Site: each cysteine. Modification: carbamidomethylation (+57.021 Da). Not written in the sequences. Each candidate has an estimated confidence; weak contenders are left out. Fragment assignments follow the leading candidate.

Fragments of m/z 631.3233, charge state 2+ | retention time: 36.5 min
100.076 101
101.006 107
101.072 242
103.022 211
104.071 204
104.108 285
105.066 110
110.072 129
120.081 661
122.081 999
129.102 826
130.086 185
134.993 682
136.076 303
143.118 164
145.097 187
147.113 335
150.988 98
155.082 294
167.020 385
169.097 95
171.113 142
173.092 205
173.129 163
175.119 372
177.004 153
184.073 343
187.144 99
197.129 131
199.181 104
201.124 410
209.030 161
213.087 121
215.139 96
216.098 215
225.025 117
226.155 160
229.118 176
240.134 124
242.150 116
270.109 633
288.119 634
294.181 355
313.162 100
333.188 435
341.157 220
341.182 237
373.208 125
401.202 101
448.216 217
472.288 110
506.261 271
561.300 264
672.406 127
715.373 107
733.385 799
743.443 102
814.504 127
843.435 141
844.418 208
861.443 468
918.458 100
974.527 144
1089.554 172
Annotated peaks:
| m/z | ion |
|---|---|
| 101.072 | imm(Q) |
| 145.097 | a2 |
| 155.082 | b2-H2O |
| 173.092 | b2 |
| 175.119 | y1 |
| 270.109 | b3-H2O |
| 288.119 | b3 |
| 333.188 | y3 |
| 373.208 | a4 |
| 401.202 | b4 |
| 448.216 | y4 |
| 561.300 | y5 |
| 715.373 | y7-H2O |
| 733.385 | y7 |
| 843.435 | y8-H2O |
| 844.418 | y8-NH3 |
| 861.443 | y8 |
| 974.527 | y9 |
| 1089.554 | y10 |
Likeliest peptide: ATDLQTALDASR
Confidence: firm, 99%
Mods: none
Explained intensity: 35%
Protein: Uncharacterized protein (BOX15_Mlig032399g8, A0A267DL77)
Location: 75-86
Neutral mass: 1260.632 Da
Order taken from the database: A1-T2, T6-A7, A10-S11

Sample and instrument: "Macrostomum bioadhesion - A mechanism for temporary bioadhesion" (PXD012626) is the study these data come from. Biological source: Macrostomum lignano. Sample conditions: strain: DV1. Enzyme used for proteolysis: trypsin. Run on Q Exactive, fragmented with HCD.